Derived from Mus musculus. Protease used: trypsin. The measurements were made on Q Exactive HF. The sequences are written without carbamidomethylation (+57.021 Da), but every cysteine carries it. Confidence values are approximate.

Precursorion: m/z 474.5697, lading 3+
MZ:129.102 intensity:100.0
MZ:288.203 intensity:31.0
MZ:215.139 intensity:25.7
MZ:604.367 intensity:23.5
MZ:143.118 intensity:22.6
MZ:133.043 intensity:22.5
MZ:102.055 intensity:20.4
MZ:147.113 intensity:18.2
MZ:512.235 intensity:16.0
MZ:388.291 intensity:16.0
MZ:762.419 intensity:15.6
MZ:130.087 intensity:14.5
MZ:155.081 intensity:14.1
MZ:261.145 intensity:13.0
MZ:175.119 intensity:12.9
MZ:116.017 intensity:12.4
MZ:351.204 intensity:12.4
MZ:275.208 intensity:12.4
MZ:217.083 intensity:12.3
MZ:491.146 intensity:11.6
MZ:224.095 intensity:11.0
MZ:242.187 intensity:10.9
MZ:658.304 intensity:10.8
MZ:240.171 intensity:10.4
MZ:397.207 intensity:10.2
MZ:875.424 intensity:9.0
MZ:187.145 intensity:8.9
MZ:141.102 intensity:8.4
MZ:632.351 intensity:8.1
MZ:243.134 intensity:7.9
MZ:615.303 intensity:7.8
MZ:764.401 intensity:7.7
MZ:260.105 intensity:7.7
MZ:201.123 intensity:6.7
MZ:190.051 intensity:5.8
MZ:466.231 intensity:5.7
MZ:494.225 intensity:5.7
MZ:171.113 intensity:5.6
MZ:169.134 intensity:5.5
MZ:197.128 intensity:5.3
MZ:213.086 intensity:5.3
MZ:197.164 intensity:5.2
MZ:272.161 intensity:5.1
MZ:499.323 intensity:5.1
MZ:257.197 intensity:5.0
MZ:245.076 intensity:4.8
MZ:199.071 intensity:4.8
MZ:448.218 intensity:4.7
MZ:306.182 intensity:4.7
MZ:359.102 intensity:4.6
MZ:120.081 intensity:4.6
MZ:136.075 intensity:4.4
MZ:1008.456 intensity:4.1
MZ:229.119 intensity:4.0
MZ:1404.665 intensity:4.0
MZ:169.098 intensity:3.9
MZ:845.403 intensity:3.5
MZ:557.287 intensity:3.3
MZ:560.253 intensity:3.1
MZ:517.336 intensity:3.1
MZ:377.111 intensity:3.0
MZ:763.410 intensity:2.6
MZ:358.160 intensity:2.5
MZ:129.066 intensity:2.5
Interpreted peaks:
147.113 y1
275.208 y2
388.291 y3
517.336 y4
604.367 y5
764.401 y6
658.304 b5
129.102 y1-H2O
130.087 y1-NH3
499.323 y4-H2O
875.424 y7-H2O
560.253 y9-H2O 2+
397.207 b3-NH3
512.235 b4-NH3
257.197 a2
358.160 internal LED
359.102 internal ECS-H2O
377.111 internal ECS
102.055 Imm-E
133.043 Imm-C(cam)
Interpretation: [Carbamyl]-KLEDECSELKK - likely
Precursor neutral mass: 1420.687 Da